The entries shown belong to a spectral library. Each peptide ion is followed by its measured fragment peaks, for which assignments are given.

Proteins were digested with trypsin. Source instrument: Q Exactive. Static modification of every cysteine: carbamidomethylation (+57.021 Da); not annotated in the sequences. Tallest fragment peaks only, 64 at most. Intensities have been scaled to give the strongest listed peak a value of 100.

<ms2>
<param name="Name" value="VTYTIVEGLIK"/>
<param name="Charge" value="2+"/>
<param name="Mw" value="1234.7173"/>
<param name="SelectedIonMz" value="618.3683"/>
<mz>101.071 110.072 119.050 120.082 129.102 130.087 136.076 138.092 147.113 155.118 173.129 183.113 185.165 187.072 187.145 192.102 197.130 201.124 202.086 213.160 215.140 218.151 221.176 229.119 237.124 247.108 249.160 251.104 255.207 260.198 265.119 286.141 300.156 314.207 333.178 346.177 348.156 360.193 366.166 371.230 373.282 378.204 385.245 399.225 413.242 430.304 447.223 461.242 482.263 484.316 500.272 512.309 515.226 541.337 559.347 585.363 595.349 613.360 658.415 758.412 771.502 872.548 1035.613 1136.658</mz>
<h>3 11 5 4 13 8 100 6 17 4 38 11 4 5 10 11 4 25 2 4 8 3 3 8 34 11 3 2 30 15 16 15 13 3 3 7 9 12 5 9 3 2 3 17 6 26 4 3 4 5 5 6 2 5 20 3 4 4 32 2 19 30 15 3</h>
<ion>"" "" "" "" "y1-H2O" "y1-NH3" "imm(Y)" "" "y1" "" "a2" "b2-H2O" "internal IV-CO" "internal EG" "internal TI-CO" "" "internal TI-H2O" "b2" "" "internal IV" "internal TI" "" "" "internal VE" "internal TY-CO" "internal TY-H2O" "" "" "" "y2" "internal TY" "internal VEG" "internal EGL" "internal TIV" "" "b3-H2O" "internal TYT-H2O" "internal YTI-H2O" "internal TYT" "" "y3" "internal YTI" "" "internal IVEG" "internal EGLI" "y4" "b4-H2O" "" "" "" "" "" "" "y5-H2O" "y5" "" "" "" "y6" "" "y7" "y8" "y9" "y10"</ion>
</ms2>
P(correct): 0.99

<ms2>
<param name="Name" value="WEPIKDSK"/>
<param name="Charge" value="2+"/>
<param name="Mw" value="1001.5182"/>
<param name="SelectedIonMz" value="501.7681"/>
<mz>102.055 110.072 120.081 129.103 130.065 130.086 132.081 136.076 143.117 147.113 158.061 159.092 161.825 170.060 175.119 183.148 192.333 192.408 211.144 216.102 216.451 225.102 226.119 234.145 243.114 244.129 259.109 271.108 285.135 285.387 288.133 299.103 316.126 331.161 349.172 352.222 369.212 430.185 477.264 687.408</mz>
<h>12 8 41 100 58 29 10 29 7 33 6 36 6 17 7 15 5 5 7 72 6 7 6 30 8 10 6 12 10 6 9 20 7 8 16 7 6 11 16 75</h>
<ion>"imm(E)" "" "" "y1-H2O" "" "y1-NH3" "" "" "" "y1" "" "imm(W)" "" "" "" "" "" "" "" "" "" "" "" "y2" "" "" "" "" "" "" "a2" "" "b2" "y3-H2O" "y3" "" "" "" "y4" "y6"</ion>
</ms2>
P(correct): 0.99

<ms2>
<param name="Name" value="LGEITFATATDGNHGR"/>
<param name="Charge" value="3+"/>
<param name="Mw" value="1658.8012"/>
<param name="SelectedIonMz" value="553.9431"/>
<mz>102.056 110.072 120.081 129.066 129.103 130.050 141.066 145.098 155.082 159.077 171.113 173.092 175.120 187.072 187.144 191.118 197.129 201.136 215.140 219.113 221.129 231.113 232.141 233.166 243.135 249.124 253.166 254.151 272.161 282.145 285.229 300.156 302.151 308.160 320.161 326.171 344.197 352.174 353.198 369.201 383.193 401.202 403.199 451.231 483.242 523.238 531.728 540.265 577.269 655.292 738.324 739.314 756.340 809.364 810.351 827.379 829.374 910.413 928.422 981.455 982.446 999.461 1146.532 1247.576</mz>
<h>39 9 82 4 7 5 4 16 10 4 60 15 13 27 9 14 23 9 27 12 75 4 14 4 7 37 5 5 12 4 18 56 9 4 14 6 8 4 4 12 10 7 6 7 5 8 4 100 5 36 10 7 78 13 5 67 5 17 84 13 11 74 17 11</h>
<ion>"imm(E)" "imm(H)" "imm(F)" "" "" "" "" "internal AT-CO" "internal AT-H2O" "internal GE-CO" "b2" "internal AT" "y1" "internal GE" "internal IT-CO" "internal FA-CO" "internal IT-H2O" "" "internal IT" "internal FA" "internal TF-CO" "internal TF-H2O" "y2" "" "internal EI" "internal TF" "" "" "a3" "b3-H2O" "" "b3" "internal TFA-H2O" "" "internal TFA" "" "" "y3-NH3" "" "y3" "" "internal GEIT" "" "" "y4" "y5-NH3" "" "y5" "" "y6" "y7-H2O" "y7-NH3" "y7" "y8-H2O" "y8-NH3" "y8" "" "y9-H2O" "y9" "y10-H2O" "" "y10" "y11" "y12"</ion>
</ms2>
P(correct): 0.99

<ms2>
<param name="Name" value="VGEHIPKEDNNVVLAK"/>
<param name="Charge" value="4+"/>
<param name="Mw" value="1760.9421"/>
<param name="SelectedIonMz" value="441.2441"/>
<mz>102.055 110.072 115.087 120.081 129.103 130.086 136.076 147.113 157.097 157.134 175.119 185.166 200.140 213.161 218.150 221.103 223.155 226.155 227.066 228.135 233.129 248.160 249.098 251.150 261.124 267.109 279.135 306.120 324.130 328.921 331.235 337.188 359.191 395.204 409.223 423.200 430.224 430.304 437.214 442.862 452.201 480.196 490.282 497.313 508.290 520.248 529.156 536.285 561.275 584.260 604.331 633.338 638.292 681.285 694.331 698.309 717.420 752.365 753.350 994.900 1065.040 1492.734 1706.862 1717.081</mz>
<h>12 62 3 38 77 49 100 71 3 8 5 23 20 21 92 3 12 10 3 11 4 11 4 10 4 4 19 10 40 3 44 4 10 23 3 28 4 55 15 3 3 9 3 26 23 4 3 37 3 5 11 4 3 9 5 12 3 4 3 3 3 4 4 4</h>
<ion>"imm(E)" "imm(H)" "" "" "a2" "y1-NH3" "" "y1" "b2" "" "" "internal VL-CO" "y2-H2O" "internal VL" "y2" "" "internal HI-CO" "internal PK" "" "" "" "" "internal EH-H2O" "internal HI" "" "internal EH" "" "internal GEH-H2O" "internal GEH" "" "y3" "" "" "a4" "" "b4" "" "y4" "internal GEHI" "" "" "" "" "" "a5" "" "" "b5" "" "" "" "b6" "" "" "" "internal PKEDNN" "" "" "" "" "" "" "" ""</ion>
</ms2>
P(correct): 0.99